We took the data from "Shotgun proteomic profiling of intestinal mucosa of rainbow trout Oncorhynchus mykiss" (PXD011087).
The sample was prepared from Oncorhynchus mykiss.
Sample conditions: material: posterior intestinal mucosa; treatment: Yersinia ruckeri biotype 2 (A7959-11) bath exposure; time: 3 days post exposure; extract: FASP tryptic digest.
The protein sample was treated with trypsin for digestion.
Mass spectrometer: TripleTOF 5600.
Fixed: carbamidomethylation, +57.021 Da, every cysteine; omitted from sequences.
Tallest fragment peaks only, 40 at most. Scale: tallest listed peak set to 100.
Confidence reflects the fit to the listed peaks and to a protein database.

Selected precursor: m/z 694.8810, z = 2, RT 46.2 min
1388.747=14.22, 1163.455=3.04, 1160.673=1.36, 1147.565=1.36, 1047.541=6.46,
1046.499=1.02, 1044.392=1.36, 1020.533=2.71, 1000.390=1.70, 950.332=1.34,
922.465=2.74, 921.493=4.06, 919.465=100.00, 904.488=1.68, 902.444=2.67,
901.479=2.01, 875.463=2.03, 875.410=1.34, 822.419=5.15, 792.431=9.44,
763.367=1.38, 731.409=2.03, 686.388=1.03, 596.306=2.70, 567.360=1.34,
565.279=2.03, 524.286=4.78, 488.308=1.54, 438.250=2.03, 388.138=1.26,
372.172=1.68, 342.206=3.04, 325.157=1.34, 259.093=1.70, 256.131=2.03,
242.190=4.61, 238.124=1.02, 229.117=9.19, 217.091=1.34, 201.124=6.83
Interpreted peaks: 201.12 a2, 229.12 b2, 256.13 internal PGT, 342.21 b3, 524.29 y10++, 565.28 y5, 567.36 b5, 822.42 y8, 902.44 y9-NH3, 919.47 y9, 1047.54 y10
Peptide call: DLLKPGTVSAMTR
Match probability: 90%
Molecular formula: C59H105N17O19S
Error: -1.4 ppm
Backbone bonds with an ion: 5 of 12
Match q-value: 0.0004
Protein: Leukocyte elastase inhibitor (LOC110521753, A0A060W372)
Location: 186-198
Neutral mass: 1387.747 Da
Residues the ladder does not order: D1-L2, G6-V8, S9-R13